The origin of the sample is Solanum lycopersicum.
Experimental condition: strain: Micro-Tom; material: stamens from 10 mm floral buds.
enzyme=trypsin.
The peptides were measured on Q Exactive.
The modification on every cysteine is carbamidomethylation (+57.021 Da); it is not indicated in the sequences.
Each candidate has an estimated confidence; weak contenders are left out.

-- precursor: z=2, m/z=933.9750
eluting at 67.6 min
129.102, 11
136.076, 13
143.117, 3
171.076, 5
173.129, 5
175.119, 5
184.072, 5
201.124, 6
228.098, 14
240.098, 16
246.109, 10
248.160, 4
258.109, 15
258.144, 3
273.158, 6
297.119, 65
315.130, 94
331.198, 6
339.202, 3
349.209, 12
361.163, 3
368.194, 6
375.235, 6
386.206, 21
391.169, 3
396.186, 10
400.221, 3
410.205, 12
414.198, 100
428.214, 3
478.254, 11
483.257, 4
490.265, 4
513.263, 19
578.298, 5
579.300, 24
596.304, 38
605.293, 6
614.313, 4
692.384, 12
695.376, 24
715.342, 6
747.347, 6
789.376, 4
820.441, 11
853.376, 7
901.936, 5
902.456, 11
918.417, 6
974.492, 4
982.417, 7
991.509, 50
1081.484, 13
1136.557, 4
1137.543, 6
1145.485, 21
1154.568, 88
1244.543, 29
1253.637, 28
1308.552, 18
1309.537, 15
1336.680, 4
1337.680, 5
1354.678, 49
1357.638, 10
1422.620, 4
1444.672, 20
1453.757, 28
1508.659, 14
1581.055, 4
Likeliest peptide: (+42.01)-AGSGVVTVYGNGALTETTK
Estimated probability: 0.99
Mass error: -0.9 ppm; Explained intensity: 72%; Bonds covered: 14 of 18; From protein: pyridoxal 5'-phosphate synthase (glutamine hydrolyzing) (LOC101257782, A0A3Q7HXK5); Precursor neutral mass: 1865.935 Da
Assignments: {"129.102": "y1-H2O", "136.076": "immonium Y", "171.076": "b2", "173.129": "internal VT-CO", "201.124": "internal VT", "240.098": "b3-H2O", "248.160": "y2", "258.109": "b3", "297.119": "b4-H2O", "315.130": "b4", "331.198": "y3-H2O", "349.209": "y3", "386.206": "a5", "396.186": "b5-H2O", "414.198": "b5", "478.254": "y4", "513.263": "b6", "579.300": "y5", "596.304": "b7-H2O", "614.313": "b7", "692.384": "y6", "695.376": "b8-H2O", "820.441": "y8", "974.492": "y10-NH3", "991.509": "y10", "1136.557": "y11-H2O", "1137.543": "y11-NH3", "1154.568": "y11", "1253.637": "y12", "1336.680": "y13-H2O", "1337.680": "y13-H2O 13C", "1354.678": "y13", "1453.757": "y14"}
Another precursor seems to contribute: STGISLYYEM(+15.99)TDDSLR/2 at m/z 933.92, with y1 175.119, b3 246.109, y3 375.235, y4 490.265, y5 605.293, y7 853.376, y8 982.417, y9 1145.485, y12 1508.659